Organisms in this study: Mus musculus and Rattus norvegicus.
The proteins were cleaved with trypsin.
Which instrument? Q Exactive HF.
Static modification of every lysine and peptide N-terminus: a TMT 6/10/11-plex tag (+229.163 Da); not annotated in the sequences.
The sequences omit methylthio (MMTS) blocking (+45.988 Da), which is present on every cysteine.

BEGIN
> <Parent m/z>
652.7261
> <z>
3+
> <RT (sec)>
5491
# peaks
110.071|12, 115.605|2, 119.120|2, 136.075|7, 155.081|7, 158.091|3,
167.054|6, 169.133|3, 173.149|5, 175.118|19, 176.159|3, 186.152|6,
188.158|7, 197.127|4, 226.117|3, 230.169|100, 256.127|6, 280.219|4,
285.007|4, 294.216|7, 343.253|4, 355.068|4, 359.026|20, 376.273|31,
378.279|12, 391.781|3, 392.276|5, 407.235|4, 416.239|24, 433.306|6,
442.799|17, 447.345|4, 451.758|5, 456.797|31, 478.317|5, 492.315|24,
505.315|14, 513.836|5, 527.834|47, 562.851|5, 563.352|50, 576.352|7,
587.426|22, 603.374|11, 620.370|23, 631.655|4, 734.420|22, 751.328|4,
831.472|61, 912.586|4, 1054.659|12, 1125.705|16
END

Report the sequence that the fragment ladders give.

In neutral form, the 3+ precursor at m/z 652.7261 has a mass of 1955.156 Da.

y series, read from the C-terminus, starting from water plus a proton (19.018):
y1 376.273: +357.255 = K(+229.16)
y2 505.315: +129.042 = E
y3 576.352: +71.037 = A
y5 734.420: +158.068 = a gap that may be A + S, or G + T (this step gives no order)
y6 831.472: +97.052 = P
Mass difference, last y ion to MH+: 1124.69 = an unread stretch

b ladder (N-terminus first), start = proton (1.007):
b1 587.426: +586.419 = K(+229.16) with the terminal +229.16
b 912.586: +325.160 = an unread stretch
b 1054.659: +142.073 = tentatively A + A
b 1125.705: +71.046 = A

These steps get as far as K{325.160}{142.073}AP{158.068}AEK, leaving the gaps open.

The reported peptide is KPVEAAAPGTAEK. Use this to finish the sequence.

325.160: PVE, 325.164 by calculation
142.073: AA, 142.074 by calculation
158.068: GT, 158.069 by calculation
Calculated mass 1955.166 Da; observed 1955.156 Da.

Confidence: 0.99
Fragment annotation:
mz,ion
155.081,int. PG
169.133,int. PV-CO
197.127,int. PV
226.117,int. APG
230.169,tag ion
256.127,int. PGT
294.216,b1++
376.273,y1+
392.276,b3++
407.235,y6-H2O++
416.239,y6++
451.758,y7++
456.797,b4++
492.315,b5++
505.315,y2+
527.834,b6++
563.352,b7++
576.352,y3+
587.426,b1+
734.420,y5+
831.472,y6+
912.586,b4+
1054.659,b6+
1125.705,b7+